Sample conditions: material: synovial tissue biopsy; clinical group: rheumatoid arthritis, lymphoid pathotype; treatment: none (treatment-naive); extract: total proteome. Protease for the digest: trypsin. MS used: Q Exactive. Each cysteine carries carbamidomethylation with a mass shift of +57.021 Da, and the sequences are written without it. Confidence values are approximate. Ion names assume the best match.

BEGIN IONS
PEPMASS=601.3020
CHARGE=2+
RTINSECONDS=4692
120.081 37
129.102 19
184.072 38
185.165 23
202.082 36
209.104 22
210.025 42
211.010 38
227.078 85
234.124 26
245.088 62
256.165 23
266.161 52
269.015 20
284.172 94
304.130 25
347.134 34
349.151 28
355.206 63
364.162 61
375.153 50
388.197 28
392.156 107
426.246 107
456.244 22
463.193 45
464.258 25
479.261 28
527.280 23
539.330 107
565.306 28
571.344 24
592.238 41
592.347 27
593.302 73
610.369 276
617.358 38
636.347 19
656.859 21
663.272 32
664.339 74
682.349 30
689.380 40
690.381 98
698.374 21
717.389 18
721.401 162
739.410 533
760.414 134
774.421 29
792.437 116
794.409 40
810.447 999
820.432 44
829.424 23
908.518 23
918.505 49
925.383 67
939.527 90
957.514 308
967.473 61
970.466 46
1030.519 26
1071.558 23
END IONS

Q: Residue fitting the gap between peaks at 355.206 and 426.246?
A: The gap is 71.040, which matches alanine (A), residue mass 71.037.

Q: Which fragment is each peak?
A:
120.08,imm(F)
129.10,y1-H2O
209.10,internal-AH
227.08,b2-H2O
245.09,b2
256.17,internal-ALA
266.16,y2-H2O
284.17,y2
355.21,y3
364.16,a3
392.16,b3
426.25,y4
463.19,b4
479.26,y9²⁺
527.28,y10-H2O²⁺
539.33,y5
592.24,b5
610.37,y6
663.27,b6
721.40,y7-H2O
739.41,y7
792.44,y8-H2O
810.45,y8
957.51,y9
1071.56,y10

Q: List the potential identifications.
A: (carb)-SNFAEALAAHK
Match confidence: 90%
Not ruled out: none

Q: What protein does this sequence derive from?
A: Protein disulfide-isomerase (P4HB, P07237), residues 32 to 42.

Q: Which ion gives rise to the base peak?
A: Ion y8 is the peak at m/z 810.447: the last 8 residues (AEALAAHK), charge 1+.

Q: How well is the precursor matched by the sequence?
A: theoretical_mz=601.3016; error=+0.6 ppm.

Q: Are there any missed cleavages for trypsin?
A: None were missed.